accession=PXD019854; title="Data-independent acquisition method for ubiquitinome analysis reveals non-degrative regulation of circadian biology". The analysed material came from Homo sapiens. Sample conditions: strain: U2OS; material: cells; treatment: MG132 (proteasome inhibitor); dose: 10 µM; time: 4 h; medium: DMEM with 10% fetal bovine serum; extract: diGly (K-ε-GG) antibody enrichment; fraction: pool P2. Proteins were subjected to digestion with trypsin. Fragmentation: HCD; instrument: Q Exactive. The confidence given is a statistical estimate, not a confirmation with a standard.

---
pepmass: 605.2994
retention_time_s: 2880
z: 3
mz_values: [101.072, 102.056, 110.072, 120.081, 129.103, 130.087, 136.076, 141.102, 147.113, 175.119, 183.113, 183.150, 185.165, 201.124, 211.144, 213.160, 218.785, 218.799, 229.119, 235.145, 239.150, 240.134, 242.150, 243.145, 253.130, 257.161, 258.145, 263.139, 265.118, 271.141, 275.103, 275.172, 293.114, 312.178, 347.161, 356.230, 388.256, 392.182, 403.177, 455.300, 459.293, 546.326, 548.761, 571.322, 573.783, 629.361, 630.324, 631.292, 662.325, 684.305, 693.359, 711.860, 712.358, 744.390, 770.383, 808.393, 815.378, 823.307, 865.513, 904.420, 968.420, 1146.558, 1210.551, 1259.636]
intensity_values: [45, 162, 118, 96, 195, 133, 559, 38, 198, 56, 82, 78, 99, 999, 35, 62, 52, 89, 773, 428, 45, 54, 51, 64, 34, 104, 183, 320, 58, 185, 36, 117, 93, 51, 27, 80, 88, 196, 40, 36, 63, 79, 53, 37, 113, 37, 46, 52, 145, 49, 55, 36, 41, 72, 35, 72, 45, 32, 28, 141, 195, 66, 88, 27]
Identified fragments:
- 147.113: y1
- 275.172: y2
- 388.256: y3
- 459.293: y4
- 546.326: y5
- 693.359: y6
- 808.393: y7
- 968.420: y8
- 1210.551: y9
- 662.325: y10++
- 711.860: y11++
- 229.119: b2
- 392.182: b3
- 129.103: y1-H2O
- 130.087: y1-NH3
- 257.161: y2-H2O
- 258.145: y2-NH3
- 629.361: y6-CH4SO
- 744.390: y7-CH4SO
- 904.420: y8-CH4SO
- 1146.558: y9-CH4SO
- 1259.636: y10-CH4SO
- 630.324: y10-CH4SO++
- 201.124: a2
- 185.165: int VI-CO
- 213.160: int VI
- 235.145: int YV-CO
- 242.150: int LQ
- 263.139: int YV
- 265.118: int EY-CO
- 275.103: int EY-H2O
- 293.114: int EY
- 356.230: int IK[GG]
- 403.177: int K[GG]C[Carbamidomethyl]
- 455.300: int VIK[GG]
- 631.292: int IK[GG]C[Carbamidomethyl]D
- 101.072: imm(Q)
- 102.056: imm(E)
- 136.076: imm(Y)
- 712.358: y11++ M+1
Candidate peptides:
- VEYVIK[GG]C[Carbamidomethyl]DM[Oxidation]SALQK, 99%
Calculated monoisotopic mass: 1812.8750 Da
Intensity explained: 81%
Backbone bonds with an ion: 12 of 13
Source protein: SWI/SNF-related matrix-associated actin-dependent regulator of chromatin subfamily A member 2 (SMARCA2, P51531)
Organism: Homo sapiens
Precursor neutral mass: 1812.876 Da